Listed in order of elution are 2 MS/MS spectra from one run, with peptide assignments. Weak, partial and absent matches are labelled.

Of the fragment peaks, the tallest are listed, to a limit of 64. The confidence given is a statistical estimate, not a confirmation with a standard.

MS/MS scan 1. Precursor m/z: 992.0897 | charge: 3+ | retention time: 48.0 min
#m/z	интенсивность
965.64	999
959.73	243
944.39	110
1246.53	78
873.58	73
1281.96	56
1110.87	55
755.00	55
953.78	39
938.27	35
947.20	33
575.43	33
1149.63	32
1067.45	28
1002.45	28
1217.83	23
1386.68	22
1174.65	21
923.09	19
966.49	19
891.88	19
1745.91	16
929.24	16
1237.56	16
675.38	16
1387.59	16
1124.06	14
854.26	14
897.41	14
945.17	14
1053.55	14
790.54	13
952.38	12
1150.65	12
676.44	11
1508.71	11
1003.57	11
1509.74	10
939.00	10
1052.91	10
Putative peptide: not identified
Observed mass: 2973.247 Da

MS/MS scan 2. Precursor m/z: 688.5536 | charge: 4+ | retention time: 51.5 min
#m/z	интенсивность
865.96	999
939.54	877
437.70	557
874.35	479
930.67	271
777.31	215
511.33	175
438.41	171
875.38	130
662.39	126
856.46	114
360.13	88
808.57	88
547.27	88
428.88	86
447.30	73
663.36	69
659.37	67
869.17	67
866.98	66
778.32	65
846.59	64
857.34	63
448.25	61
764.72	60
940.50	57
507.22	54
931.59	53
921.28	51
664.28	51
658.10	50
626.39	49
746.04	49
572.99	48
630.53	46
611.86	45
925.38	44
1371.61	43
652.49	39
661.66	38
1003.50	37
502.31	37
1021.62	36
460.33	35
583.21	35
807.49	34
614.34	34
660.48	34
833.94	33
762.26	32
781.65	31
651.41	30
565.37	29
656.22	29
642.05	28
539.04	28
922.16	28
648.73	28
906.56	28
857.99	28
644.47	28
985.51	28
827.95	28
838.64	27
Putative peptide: MGQAGSTISN[Deamidated]SHAQPFDFPDDSQNAK
Certainty: weak, 55%
Could also be: MGQAGSTISNSHAQ[Deamidated]PFDFPDDSQNAK (very weak, 20%); MGQ[Deamidated]AGSTISNSHAQPFDFPDDSQNAK (very weak, 5%)
Localization is not certain.
Observed mass: 2750.185 Da
Ions assigned, assuming the first: 865.96 -> b17²⁺, 939.54 -> b18²⁺, 437.70 -> y8²⁺, 874.35 -> y8, 930.67 -> b18-H2O²⁺, 777.31 -> y7, 511.33 -> y9²⁺, 875.38 -> y8+i, 662.39 -> y6, 856.46 -> y8-H2O, 360.13 -> a4, 808.57 -> b16²⁺, 547.27 -> y5, 663.36 -> y6+i, 778.32 -> y7+i, 1371.61 -> b14, 1021.62 -> y9, 460.33 -> y4

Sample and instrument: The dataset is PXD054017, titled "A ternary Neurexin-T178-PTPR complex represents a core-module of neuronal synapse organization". The study covers Mus musculus and Rattus norvegicus. The sample: material: brain membrane fraction; treatment: affinity purification with anti-NXPH3; method: Orbitrap Elite, CID top10. Proteolytic enzyme: trypsin. Spectra were acquired by CID fragmentation. Fragment m/z values are accurate only to about 0.5.